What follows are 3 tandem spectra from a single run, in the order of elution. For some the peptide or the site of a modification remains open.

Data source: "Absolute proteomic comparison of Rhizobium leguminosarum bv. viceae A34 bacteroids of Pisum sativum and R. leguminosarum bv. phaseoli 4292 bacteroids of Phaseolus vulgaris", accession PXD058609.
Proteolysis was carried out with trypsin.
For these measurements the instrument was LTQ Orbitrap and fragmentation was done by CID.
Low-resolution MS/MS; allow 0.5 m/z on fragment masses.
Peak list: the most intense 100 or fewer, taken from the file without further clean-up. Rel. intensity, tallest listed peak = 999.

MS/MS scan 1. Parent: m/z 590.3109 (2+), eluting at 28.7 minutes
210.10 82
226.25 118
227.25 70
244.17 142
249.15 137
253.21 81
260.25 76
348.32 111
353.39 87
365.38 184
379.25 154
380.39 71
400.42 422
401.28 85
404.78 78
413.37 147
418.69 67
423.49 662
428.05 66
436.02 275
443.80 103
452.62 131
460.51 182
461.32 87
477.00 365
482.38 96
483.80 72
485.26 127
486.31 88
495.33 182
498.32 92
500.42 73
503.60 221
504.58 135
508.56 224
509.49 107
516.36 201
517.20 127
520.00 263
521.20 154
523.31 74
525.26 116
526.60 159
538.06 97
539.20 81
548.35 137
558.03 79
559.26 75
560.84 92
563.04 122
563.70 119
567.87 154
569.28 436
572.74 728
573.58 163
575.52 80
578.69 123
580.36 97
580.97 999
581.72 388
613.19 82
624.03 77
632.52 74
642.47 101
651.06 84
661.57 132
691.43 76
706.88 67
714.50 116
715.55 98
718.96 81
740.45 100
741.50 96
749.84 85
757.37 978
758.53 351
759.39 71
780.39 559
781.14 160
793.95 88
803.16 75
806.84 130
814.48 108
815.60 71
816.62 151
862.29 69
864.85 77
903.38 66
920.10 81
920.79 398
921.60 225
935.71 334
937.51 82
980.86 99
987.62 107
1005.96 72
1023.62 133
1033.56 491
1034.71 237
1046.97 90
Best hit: RKDNQDYIK, medium, 65%; else something else, very low, 35%
Annotation: 260.25 -> y2, 400.42 -> b3, 401.28 -> b3+i, 423.49 -> y3, 580.97 -> precursor-18^2, 642.47 -> b5, 740.45 -> b6-17, 757.37 -> b6, 758.53 -> b6+i, 780.39 -> y6, 903.38 -> b7-17, 1023.62 -> y8, 1033.56 -> b8, 1034.71 -> b8+i

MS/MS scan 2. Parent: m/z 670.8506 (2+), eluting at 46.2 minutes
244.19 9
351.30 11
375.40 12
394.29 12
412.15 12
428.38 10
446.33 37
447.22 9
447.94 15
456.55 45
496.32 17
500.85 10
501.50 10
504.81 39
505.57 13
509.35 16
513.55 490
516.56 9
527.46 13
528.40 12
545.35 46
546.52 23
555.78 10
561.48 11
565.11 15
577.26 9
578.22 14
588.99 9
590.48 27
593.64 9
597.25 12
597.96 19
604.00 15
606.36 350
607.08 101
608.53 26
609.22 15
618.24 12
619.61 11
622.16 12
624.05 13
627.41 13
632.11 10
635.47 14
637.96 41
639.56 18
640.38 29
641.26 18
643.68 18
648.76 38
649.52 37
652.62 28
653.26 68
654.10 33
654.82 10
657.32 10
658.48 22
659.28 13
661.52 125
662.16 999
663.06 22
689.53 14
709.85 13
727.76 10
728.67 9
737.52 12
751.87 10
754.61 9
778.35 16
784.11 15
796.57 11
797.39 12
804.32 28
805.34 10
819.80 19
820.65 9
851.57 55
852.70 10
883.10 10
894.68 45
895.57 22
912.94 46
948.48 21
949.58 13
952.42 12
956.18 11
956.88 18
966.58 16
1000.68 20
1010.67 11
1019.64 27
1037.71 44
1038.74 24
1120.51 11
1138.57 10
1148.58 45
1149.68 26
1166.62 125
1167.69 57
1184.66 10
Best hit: EGENPLRVAAER, high, 99%
Bonds covered: 8 of 11
From protein: Pyrophosphate--fructose 6-phosphate 1-phosphotransferase (pfp, A0A8I2H277)
Annotation: 446.33 -> y4, 447.22 -> y4+i, 456.55 -> y8^2, 513.55 -> y9^2, 545.35 -> y5, 606.36 -> y11^2, 640.38 -> b6, 662.16 -> precursor-18^2, 894.68 -> y8-17, 895.57 -> b8, 948.48 -> b9-18, 1019.64 -> b10-18, 1037.71 -> b10, 1038.74 -> b10+i, 1148.58 -> b11-18, 1166.62 -> b11, 1167.69 -> b11+i

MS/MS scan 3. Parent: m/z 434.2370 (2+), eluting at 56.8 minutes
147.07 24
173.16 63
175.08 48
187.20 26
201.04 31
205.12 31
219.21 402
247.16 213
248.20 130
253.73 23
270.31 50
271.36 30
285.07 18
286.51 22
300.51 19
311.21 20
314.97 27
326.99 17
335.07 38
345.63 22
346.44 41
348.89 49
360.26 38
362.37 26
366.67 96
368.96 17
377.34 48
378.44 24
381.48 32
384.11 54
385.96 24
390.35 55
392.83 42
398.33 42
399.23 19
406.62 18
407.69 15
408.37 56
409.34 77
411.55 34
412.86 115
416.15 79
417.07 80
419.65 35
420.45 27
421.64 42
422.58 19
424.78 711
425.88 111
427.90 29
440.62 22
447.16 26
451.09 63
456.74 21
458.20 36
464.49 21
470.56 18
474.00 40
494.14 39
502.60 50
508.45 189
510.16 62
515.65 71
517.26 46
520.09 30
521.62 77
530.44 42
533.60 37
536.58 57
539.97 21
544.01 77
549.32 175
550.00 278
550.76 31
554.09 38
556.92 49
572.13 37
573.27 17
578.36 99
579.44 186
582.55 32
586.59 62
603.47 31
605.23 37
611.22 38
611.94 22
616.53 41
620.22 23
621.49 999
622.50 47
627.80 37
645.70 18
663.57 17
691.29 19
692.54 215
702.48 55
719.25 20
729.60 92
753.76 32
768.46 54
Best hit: VFLMETK, fairly high, 90%
Bonds covered: 4 of 6
Annotation: 219.21 -> a2, 247.16 -> b2, 377.34 -> y3, 424.78 -> precursor-18^2, 508.45 -> y4, 621.49 -> y5, 622.50 -> y5+i, 768.46 -> y6